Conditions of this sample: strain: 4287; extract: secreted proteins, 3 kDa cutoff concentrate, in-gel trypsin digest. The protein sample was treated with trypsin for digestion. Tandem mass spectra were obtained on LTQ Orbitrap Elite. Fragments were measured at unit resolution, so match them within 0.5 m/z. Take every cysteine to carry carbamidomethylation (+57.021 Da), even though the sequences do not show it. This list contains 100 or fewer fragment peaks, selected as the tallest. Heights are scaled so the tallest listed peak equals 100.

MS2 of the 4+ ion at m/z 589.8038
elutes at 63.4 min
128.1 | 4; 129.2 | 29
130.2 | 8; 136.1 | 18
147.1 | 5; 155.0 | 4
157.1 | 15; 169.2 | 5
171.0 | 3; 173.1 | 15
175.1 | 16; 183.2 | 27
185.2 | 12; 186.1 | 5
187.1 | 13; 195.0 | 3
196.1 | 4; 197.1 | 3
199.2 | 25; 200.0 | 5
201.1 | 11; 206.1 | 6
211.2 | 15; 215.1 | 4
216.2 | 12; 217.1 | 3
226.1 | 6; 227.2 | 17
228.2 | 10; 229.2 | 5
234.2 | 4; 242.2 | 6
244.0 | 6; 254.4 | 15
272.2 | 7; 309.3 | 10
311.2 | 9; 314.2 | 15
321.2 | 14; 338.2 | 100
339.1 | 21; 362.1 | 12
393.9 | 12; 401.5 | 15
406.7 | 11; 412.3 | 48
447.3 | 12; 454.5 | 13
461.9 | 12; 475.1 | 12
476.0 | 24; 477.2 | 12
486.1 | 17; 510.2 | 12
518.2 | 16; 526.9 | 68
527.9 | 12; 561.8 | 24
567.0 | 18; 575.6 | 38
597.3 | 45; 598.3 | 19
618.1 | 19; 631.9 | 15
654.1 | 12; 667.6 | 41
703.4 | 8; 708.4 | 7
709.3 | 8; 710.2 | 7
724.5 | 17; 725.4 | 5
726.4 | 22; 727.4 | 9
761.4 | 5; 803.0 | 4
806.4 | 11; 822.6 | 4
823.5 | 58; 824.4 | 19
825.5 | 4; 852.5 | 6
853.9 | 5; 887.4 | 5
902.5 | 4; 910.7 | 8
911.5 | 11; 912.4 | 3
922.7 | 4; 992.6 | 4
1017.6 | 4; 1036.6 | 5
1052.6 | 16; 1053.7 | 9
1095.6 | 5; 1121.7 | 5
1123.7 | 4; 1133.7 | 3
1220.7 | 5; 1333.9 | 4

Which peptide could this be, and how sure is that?
ISKPFHDLNPIAISPESGDYR (0.99)

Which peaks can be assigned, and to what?
m/z 136.1: Imm-Y
m/z 157.1: y1-H2O+
m/z 173.1: a2+
m/z 175.1: y1+
m/z 183.2: b2-H2O+
m/z 201.1: b2+
m/z 227.2: y3++
m/z 311.2: b3-H2O+
m/z 321.2: y2-NH3+
m/z 338.2: y2+
m/z 412.3: y7++
m/z 510.2: y4+
m/z 526.9: b9++
m/z 575.6: b10++
m/z 597.3: y5+
m/z 598.3: y5+ 13C
m/z 631.9: b11++
m/z 667.6: b12++
m/z 708.4: y6-H2O+
m/z 709.3: y6-NH3+
m/z 726.4: y6+
m/z 727.4: y6+ 13C
m/z 806.4: y7-NH3+
m/z 823.5: y7+
m/z 824.4: y7+ 13C
m/z 910.7: y8+ or a8+
m/z 1052.6: b9+
m/z 1053.7: b9+ 13C
m/z 1333.9: b12+

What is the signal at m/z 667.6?
The signal at m/z 667.6 is annotated b12++: the first 12 residues (ISKPFHDLNPIA), charge 2+.

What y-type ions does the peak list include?
y1, y2, y3, y4, y5, y6 and y7.